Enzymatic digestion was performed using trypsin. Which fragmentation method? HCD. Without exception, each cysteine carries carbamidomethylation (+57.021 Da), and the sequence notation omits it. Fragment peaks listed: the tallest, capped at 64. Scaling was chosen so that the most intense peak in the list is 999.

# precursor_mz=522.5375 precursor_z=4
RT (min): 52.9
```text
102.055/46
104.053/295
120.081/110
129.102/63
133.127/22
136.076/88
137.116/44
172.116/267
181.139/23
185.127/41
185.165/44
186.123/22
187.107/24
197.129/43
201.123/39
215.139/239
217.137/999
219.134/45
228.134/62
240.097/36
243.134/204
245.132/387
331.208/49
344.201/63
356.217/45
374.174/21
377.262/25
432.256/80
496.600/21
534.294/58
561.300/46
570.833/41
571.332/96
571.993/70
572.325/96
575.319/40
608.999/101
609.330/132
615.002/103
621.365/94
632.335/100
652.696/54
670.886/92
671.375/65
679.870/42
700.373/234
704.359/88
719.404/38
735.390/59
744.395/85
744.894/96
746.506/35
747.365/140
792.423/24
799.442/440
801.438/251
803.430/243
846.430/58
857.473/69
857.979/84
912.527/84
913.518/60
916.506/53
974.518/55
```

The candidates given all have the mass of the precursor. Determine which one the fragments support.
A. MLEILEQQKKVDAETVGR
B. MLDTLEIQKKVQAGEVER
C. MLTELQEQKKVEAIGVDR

Answer: A

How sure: very high
Fragment matches: 331.208 [y3 +VGR], 432.256 [y4 +T], 561.300 [y5 +E], 632.335 [y6 +A], 747.365 [y7 +D], 846.430 [y8 +V], 974.518 [y9 +K], 679.870 [y12^2+ +QQK], 744.395 [y13^2+ +E], 496.600 [y13^3+], 534.294 [y14^3+ +L], 857.473 [y15^2+ +I], 571.993 [y15^3+], 615.002 [y16^3+ +E], 652.696 [y17^3+ +L], 245.132 [b2 +ML], 374.174 [b3 +E], 670.886 [b11^2+], 735.390 [y13-18^2+], 792.423 [y14-17^2+], 217.137 [a2], 201.123 [int. TV], 215.139 [int. LE-28], 243.134 [int. LE], 356.217 [int. LEI], 102.055 [immonium E], 104.053 [immonium M], 572.325 [y15^3+ isotope], 744.894 [y13^2+ isotope], 857.979 [y15^2+ isotope]